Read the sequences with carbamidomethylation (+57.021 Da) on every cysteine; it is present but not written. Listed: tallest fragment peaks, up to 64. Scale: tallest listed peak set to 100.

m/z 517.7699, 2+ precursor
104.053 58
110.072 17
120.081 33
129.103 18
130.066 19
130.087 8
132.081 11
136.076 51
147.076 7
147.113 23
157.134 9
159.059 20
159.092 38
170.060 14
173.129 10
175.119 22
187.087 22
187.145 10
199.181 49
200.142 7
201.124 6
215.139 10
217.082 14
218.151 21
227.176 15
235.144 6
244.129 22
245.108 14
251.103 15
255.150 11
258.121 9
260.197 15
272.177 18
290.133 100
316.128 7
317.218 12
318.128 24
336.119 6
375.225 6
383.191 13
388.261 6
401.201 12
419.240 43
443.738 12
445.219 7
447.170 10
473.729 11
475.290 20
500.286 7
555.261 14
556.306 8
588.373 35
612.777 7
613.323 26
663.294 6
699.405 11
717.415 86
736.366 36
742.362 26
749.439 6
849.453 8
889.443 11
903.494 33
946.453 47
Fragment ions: imm M = 104.05; y_1-18 = 129.10; y_1-17 = 130.09; y_1 = 147.11; imm W = 159.09; y_2-18 = 200.14; y_2-17 = 201.12; y_2 = 218.15; a_2 = 290.13; y_3 = 317.22; b_2 = 318.13; y_4 = 388.26; int ELSA = 401.20; y_8-17^2+ = 443.74; b_3 = 447.17; y_5 = 475.29; y_6 = 588.37; y_7-18 = 699.41; y_7 = 717.42; y_8 = 903.49
Top hit: MWELSAVAK
Conf.: firm
Chemical formula: C47H75N11O13S
Theoretical neutral mass: 1033.5267 Da
Precursor error: -1.4 ppm
Share of listed intensity explained: 42%
Backbone bonds with an ion: 8 of 8
Residues the ladder does not order: none
Further peaks fit a co-eluting peptide: ILTDYGFEGHPFR (3+, m/z 517.93): y_1 = 175.12; b_2 = 227.18; y_3 = 419.24; y_5 = 613.32; y_6 = 742.36; y_8 = 946.45

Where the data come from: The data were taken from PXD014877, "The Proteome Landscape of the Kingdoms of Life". Conditions of this sample: organism: Gallus gallus; fraction: high-pH fraction 7. The sample was digested using trypsin. Data were collected with HCD fragmentation on Q Exactive.